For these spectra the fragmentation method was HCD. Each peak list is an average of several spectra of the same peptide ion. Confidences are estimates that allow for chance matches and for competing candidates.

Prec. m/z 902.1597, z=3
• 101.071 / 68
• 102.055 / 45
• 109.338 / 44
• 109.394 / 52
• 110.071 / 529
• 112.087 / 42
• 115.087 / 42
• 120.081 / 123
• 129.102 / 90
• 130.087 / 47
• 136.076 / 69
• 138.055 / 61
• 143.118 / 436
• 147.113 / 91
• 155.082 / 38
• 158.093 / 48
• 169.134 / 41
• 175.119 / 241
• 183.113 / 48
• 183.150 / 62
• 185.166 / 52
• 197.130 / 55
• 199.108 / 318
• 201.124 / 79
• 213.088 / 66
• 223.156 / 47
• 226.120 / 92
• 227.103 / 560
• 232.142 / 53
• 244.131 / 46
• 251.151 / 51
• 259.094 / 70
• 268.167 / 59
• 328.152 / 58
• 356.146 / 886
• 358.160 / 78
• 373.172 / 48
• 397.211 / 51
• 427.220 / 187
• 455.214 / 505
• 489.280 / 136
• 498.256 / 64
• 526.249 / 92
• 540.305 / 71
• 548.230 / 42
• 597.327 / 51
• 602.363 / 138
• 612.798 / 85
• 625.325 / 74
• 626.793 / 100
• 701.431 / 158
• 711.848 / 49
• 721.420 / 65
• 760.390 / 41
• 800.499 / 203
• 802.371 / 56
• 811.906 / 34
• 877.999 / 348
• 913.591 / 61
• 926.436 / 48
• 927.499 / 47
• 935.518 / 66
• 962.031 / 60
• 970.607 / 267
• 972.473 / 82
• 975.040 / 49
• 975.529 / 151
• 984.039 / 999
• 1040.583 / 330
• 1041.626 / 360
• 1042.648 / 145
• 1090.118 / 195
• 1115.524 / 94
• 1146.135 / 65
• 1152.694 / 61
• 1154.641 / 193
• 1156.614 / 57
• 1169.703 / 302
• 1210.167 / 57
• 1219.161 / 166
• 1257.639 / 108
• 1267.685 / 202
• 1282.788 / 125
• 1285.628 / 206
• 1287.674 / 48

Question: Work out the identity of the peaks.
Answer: 175.119 (y1), 232.142 (y2), 489.280 (y5), 602.363 (y6), 701.431 (y7), 800.499 (y8), 913.591 (y9), 970.607 (y10), 1169.703 (y12), 1282.788 (y13), 877.999 (y17++), 935.518 (y18++), 984.039 (y19++), 1040.583 (y20++), 1090.118 (y21++), 1154.641 (y22++), 1219.161 (y23++), 1267.685 (y24++), 268.167 (b3), 397.211 (b4), 526.249 (b5), 625.325 (b6), 1285.628 (b12), 711.848 (b13++), 158.093 (y1-NH3), 975.040 (y19-H2O++), 975.529 (y19-NH3++), 1146.135 (y22-NH3++), 1210.167 (y23-H2O++), 143.118 (a2), 498.256 (a5), 597.327 (a6), 1257.639 (a12), 183.113 (TV-H2O internal), 199.108 (PE-CO internal), 201.124 (TV internal), 213.088 (PD internal), 223.156 (HL-CO internal), 227.103 (PE internal), 251.151 (HL internal), 259.094 (EE internal), 356.146 (PEE internal), 358.160 (EEV internal), 455.214 (PEEV internal), 548.230 (PDLAE[+21.9819] internal), 101.071 (imm(Q)), 102.055 (imm(E)), 110.071 (imm(H)), 112.087 (imm(R-NH3))

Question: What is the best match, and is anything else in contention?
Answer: {"GLPEEVIPDLAEHLQAGIVVLGTVGR + a sodium ion in place of a proton (+21.982 Da) (site open)": "99%"}

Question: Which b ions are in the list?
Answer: b3, b4, b5, b6, b12 and b13.